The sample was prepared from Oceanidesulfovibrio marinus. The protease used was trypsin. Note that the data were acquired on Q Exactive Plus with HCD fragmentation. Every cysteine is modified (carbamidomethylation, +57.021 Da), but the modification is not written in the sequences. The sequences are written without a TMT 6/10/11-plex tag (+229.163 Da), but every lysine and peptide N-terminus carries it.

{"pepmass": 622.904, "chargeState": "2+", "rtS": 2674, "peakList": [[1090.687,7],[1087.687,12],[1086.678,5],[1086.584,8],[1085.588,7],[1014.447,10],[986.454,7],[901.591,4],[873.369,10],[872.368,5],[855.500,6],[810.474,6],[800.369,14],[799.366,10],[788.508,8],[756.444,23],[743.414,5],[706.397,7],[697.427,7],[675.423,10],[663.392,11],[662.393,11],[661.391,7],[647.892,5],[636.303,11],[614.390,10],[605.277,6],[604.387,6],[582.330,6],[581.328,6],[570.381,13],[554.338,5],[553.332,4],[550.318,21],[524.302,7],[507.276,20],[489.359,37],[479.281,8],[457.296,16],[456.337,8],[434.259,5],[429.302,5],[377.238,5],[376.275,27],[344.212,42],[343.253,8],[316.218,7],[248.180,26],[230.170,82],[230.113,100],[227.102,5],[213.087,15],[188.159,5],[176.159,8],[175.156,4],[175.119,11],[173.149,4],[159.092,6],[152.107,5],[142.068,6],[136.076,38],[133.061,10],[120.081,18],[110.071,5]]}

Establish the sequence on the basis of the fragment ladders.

In neutral form, the 2+ precursor at m/z 622.904 has a mass of 1243.793 Da.

The y series is read from the C-terminus and starts from water plus a proton (19.018):
y1 376.275: +357.257 = K(+229.16)
y2 489.359: +113.084 = L/I
y3 604.387: +115.028 = a mass that would fit D
y4 675.423: +71.036 = A
y5 788.508: +113.085 = L/I
y6 901.591: +113.083 = L/I
Remaining mass between the last y ion and MH+: 343.21 = N with the terminal +229.16

In the b series, reading runs from the N-terminus and begins at a proton (1.007):
b1 344.212: +343.205 = N with the terminal +229.16
b2 457.296: +113.084 = L/I
b3 570.381: +113.085 = L/I
b? 756.444: +186.063 = perhaps W, or A + D, or E + G (order unknown)
The whole peptide (MH+ - H2O) lies 470.35 above the last b ion, matching perhaps K(+229.16) + L/I (order unknown)

These steps get as far as NLLA[gap 115.028]LK, leaving the gaps open. L is written for L/I.

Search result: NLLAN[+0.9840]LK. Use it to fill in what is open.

115.028: N[+0.9840], 115.027 by calculation
The peptide's calculated mass is 1243.791 Da.

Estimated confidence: 0.99
Fragment ions:
m/z 230.170: tag ion
m/z 316.218: a1
m/z 344.212: b1
m/z 376.275: y1
m/z 429.302: a2
m/z 457.296: b2
m/z 489.359: y2
m/z 570.381: b3
m/z 604.387: y3
m/z 614.390: precursor-17^2+
m/z 675.423: y4
m/z 756.444: b5
m/z 788.508: y5
m/z 901.591: y6